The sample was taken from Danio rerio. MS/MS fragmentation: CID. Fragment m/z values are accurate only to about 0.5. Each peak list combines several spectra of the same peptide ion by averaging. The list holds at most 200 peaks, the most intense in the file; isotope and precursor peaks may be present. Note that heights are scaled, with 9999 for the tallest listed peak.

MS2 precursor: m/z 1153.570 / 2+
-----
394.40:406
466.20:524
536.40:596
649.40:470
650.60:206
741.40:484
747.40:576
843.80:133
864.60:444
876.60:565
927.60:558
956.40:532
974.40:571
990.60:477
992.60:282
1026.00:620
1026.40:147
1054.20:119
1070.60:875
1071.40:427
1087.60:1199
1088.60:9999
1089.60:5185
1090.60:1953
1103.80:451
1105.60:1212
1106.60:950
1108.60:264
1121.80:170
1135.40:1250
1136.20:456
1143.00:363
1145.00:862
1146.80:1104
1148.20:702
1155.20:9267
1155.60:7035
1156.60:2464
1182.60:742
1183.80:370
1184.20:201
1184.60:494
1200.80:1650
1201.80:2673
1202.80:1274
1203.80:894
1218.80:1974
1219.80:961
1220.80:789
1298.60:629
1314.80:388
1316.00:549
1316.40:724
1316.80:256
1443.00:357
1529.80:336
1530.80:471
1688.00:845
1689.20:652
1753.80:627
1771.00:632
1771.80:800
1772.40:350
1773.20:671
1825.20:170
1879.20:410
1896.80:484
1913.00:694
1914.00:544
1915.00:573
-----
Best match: DDQFLSASQLLPDNLIAAC[Carbamidomethyl]SK (99%)
Calculated mass: 2305.1260 Da
Ions assigned:
394.40,y3
536.40,y5
649.40,y6
650.60,y6 iso1
864.60,b8
876.60,y8
992.60,b9
1070.60,y10-H2O
1071.40,y10-H2O iso1
1087.60,b10-H2O
1088.60,y10
1089.60,y10 iso1
1105.60,b10
1106.60,b10 iso1
1145.00,p-H2O++
1184.60,y11-NH3
1200.80,b11-H2O
1201.80,y11
1202.80,y11 iso1
1218.80,b11
1219.80,b11 iso1
1298.60,b12-NH3
1314.80,y12
1316.00,b12
1443.00,y13
1529.80,y14
1688.00,y16
1689.20,y16 iso1
1771.00,b16
1771.80,b16 iso1
1913.00,b18
1914.00,b18 iso1